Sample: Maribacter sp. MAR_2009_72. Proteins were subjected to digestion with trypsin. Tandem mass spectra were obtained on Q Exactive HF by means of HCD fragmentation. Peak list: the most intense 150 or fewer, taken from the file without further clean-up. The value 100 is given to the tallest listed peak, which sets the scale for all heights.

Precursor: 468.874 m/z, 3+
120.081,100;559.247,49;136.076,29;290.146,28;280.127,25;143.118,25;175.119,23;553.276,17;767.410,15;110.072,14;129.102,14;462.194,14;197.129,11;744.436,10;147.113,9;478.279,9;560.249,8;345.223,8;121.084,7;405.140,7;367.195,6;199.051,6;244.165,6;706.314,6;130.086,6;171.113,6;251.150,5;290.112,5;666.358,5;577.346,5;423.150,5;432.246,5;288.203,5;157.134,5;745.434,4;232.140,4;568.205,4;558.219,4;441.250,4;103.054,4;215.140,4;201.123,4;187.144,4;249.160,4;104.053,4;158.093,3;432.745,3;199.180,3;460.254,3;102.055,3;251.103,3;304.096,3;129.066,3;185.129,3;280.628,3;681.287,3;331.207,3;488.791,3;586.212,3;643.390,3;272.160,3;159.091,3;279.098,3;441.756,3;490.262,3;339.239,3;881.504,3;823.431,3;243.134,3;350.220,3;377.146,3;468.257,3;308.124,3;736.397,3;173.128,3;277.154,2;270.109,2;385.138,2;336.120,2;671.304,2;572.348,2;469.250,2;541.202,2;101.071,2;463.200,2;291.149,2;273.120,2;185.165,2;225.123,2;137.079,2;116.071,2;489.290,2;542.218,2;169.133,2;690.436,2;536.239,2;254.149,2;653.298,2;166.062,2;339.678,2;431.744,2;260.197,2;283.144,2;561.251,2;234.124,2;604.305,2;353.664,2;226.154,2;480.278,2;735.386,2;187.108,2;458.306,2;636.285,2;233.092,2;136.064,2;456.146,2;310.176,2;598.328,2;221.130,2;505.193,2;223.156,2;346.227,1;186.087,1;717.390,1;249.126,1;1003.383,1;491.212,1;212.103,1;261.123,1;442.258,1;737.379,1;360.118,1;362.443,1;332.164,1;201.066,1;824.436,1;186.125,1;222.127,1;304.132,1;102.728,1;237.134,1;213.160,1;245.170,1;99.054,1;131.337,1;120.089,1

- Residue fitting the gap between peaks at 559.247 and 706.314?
  The gap equals 147.067 and corresponds to phenylalanine (F), which has a residue mass of 147.068.

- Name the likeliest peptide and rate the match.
  YDGSYIFPGDDR, probability 0.99

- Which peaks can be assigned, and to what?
  120.081 imm F | 121.084 imm F isotope | 136.076 imm Y | 137.079 imm Y isotope | 158.093 y1-NH3 | 175.119 y1 | 249.160 YI-CO internal | 251.103 a2 | 270.109 PGD internal | 273.120 y2-NH3 | 277.154 YI internal | 279.098 b2 | 280.127 y5^2+ | 280.628 y5^2+ isotope | 290.146 y2 | 291.149 y2 isotope | 308.124 a3 | 336.120 b3 | 353.664 y6^2+ | 385.138 PGDD internal | 405.140 b4-H2O | 423.150 b4 | 462.194 y4 | 463.200 y4 isotope | 542.218 y5-NH3 | 558.219 a5 | 559.247 y5 | 560.249 y5 isotope | 561.251 y5 2nd isotope | 568.205 b5-H2O | 586.212 b5 | 681.287 b6-H2O | 706.314 y6
Looks chimeric with: GLTIWGYK, 2+, precursor 469.26. Ions: 147.113 y1 | 171.113 b2 | 272.160 b3 | 310.176 y2 | 367.195 y3 | 553.276 y4 | 666.358 y5 | 767.410 y6